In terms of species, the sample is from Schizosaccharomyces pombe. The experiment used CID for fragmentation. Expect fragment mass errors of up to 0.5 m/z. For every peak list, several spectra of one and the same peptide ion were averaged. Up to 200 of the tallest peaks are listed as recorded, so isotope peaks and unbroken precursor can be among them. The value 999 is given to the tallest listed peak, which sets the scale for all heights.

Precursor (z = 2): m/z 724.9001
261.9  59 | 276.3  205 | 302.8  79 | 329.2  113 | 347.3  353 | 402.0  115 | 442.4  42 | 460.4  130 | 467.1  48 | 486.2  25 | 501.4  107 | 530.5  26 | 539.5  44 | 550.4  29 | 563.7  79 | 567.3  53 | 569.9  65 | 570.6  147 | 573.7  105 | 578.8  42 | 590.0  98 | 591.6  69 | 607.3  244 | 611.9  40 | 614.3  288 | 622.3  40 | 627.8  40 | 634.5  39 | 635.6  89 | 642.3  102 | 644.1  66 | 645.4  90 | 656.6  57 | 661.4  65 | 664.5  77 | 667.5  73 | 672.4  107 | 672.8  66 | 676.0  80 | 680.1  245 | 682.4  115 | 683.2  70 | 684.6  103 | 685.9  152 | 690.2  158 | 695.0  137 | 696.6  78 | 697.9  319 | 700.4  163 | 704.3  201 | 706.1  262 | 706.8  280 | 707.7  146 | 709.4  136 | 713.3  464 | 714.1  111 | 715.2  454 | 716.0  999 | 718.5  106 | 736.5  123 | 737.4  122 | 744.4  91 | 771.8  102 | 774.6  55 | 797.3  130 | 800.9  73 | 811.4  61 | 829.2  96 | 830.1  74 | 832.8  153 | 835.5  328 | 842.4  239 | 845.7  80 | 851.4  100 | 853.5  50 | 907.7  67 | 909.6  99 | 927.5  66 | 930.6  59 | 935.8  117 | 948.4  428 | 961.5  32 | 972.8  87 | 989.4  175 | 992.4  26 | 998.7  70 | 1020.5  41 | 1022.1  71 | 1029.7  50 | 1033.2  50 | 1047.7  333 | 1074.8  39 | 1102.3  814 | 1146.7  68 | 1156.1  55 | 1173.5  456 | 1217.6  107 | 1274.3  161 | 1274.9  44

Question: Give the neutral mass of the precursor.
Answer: From (m/z − 1.00728) × 2 we get 1447.786 Da.

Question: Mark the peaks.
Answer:
276.3 y2
347.3 y3
460.4 y4
607.3 y5
736.5 y6
835.5 y7
948.4 y8
1047.7 y9
1146.7 y10
573.7 y10++
1217.6 y11
402.0 b4
501.4 b5
614.3 b6
713.3 b7
842.4 b8
989.4 b9
1102.3 b10
1173.5 b11
329.2 y3-H2O
930.6 y8-H2O
1029.7 y9-H2O
961.5 a9
716.0 precursor-H2O++

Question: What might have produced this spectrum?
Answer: AC(+57.02)AVVLVEFLATR - high, 99%

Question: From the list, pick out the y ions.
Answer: y2, y3, y4, y5, y6, y7, y8, y9, y10 and y11.

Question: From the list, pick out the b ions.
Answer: b4, b5, b6, b7, b8, b9, b10 and b11.